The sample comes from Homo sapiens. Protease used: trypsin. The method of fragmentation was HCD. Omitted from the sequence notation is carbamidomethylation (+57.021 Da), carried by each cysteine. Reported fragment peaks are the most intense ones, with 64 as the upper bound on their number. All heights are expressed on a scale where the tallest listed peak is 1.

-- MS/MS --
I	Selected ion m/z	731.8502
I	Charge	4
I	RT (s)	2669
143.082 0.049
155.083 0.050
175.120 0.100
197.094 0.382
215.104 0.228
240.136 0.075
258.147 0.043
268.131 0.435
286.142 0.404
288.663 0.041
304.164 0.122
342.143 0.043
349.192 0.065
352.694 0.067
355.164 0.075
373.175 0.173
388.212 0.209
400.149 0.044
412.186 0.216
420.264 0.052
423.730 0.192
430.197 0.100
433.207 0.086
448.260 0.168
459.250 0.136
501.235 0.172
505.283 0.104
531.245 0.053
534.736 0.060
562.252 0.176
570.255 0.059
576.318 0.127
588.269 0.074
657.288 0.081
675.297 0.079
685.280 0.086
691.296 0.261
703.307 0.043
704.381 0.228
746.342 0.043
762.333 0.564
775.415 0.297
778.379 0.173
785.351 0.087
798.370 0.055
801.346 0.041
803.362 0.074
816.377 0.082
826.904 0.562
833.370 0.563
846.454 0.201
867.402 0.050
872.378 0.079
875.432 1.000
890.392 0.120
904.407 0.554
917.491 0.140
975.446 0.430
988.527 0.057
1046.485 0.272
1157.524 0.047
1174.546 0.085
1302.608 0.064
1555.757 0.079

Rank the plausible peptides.
#1 [Acetyl]-ATASGASDLSGSGAPPPGVGAQAAAAAEEEER | 99%

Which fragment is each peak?
- int. AA, 143.082
- int. PG, 155.083
- y1, 175.120
- b2-H2O, 197.094
- b2, 215.104
- a3, 258.147
- b3-H2O, 268.131
- b3, 286.142
- y2, 304.164
- int. PPPG, 349.192
- b4-H2O, 355.164
- b4, 373.175
- b5-H2O, 412.186
- b5, 430.197
- y3, 433.207
- int. PPPGV, 448.260
- b6, 501.235
- int. PPPGVG, 505.283
- y4, 562.252
- b7-H2O, 570.255
- b7, 588.269
- b8-H2O, 685.280
- y5, 691.296
- y6, 762.333
- y16 2+, 778.379
- b9-H2O, 798.370
- b9, 816.377
- y17 2+, 826.904
- y7, 833.370
- y18 2+, 875.432
- y8, 904.407
- y9, 975.446
- y10, 1046.485
- b14-H2O, 1157.524
- y11, 1174.546
- y13, 1302.608
- y16, 1555.757

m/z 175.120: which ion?
Peak m/z 175.120 -> y1: the last residue (R), charge 1+.

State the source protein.
TBC1 domain family member 25 (TBC1D25, Q3MII6), residues 2 to 33.